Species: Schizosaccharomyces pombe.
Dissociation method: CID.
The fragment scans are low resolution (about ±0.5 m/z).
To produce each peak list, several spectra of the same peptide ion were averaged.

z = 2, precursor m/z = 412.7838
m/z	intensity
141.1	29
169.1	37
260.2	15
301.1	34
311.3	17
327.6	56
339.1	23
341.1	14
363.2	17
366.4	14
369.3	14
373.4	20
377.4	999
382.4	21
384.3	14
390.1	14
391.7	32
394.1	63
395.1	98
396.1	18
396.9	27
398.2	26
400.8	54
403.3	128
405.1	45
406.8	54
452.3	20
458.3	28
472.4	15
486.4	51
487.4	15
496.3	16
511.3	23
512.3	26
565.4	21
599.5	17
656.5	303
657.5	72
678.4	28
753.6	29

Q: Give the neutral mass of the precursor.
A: From (m/z − 1.00728) × 2 we get 823.553 Da.

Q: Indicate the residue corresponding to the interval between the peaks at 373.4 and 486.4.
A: It works out to 113.0, which fits leucine or isoleucine (L/I) (residue mass 113.1).

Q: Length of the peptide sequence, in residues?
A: A total of 8 residues.

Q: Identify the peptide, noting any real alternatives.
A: APGLLILK, probability 99%

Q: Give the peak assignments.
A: {"y2": 260.2, "y3": 373.4, "y4": 486.4, "y6": 656.5, "y7": 753.6, "y7^2": 377.4, "b2": 169.1, "b4": 339.1, "b5": 452.3, "b6": 565.4, "b7": 678.4, "a2": 141.1, "precursor-H2O^2": 403.3, "y4 isotope": 487.4, "y6 isotope": 657.5}

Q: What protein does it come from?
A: tRNA demethylase abh1 (abh1, O60066), residues 59 to 66.

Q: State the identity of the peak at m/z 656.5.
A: Peak at m/z 656.5, assigned y6: the last 6 residues (GLLILK), charge 1+.